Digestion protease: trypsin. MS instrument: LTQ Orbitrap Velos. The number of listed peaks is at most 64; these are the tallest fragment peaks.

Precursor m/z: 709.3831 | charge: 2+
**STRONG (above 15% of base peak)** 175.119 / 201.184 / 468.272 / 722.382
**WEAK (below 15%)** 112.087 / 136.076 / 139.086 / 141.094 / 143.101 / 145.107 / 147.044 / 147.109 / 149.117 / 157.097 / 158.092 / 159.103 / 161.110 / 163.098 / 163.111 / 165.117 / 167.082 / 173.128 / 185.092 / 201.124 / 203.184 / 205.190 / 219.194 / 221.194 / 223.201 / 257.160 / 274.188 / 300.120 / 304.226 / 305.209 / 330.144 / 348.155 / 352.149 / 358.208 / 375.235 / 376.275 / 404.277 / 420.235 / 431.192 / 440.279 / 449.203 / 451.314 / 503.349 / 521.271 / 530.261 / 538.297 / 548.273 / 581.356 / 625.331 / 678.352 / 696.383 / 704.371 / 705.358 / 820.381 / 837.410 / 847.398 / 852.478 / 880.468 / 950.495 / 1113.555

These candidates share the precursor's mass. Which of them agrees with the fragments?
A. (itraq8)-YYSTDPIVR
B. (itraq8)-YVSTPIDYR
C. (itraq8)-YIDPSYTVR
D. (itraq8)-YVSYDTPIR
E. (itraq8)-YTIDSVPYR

Selected: C, (itraq8)-YIDPSYTVR.

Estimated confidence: 0.99
Peak labels: 722.382 -> y6, 175.119 -> y1, 468.272 -> b1, 696.383 -> b3, 136.076 -> immonium Y, 704.371 -> y6-18, 705.358 -> y6-17, 449.203 -> internal PSYT, 440.279 -> a1, 348.155 -> internal PSY, 157.097 -> internal PS-28, 950.495 -> y8, 185.092 -> internal PS, 837.410 -> y7, 158.092 -> y1-17, 330.144 -> internal PSY-18, 257.160 -> y2-17, 173.128 -> internal TV-28, 581.356 -> b2, 274.188 -> y2, 625.331 -> y5, 375.235 -> y3, 201.124 -> internal TV, 521.271 -> y4-17, 538.297 -> y4, 358.208 -> y3-17, 352.149 -> internal SYT, 548.273 -> internal PSYTV, 112.087 -> immonium R-17, 880.468 -> b5, 167.082 -> internal PS-18, 820.381 -> y7-17, 852.478 -> a5, 300.120 -> internal DPS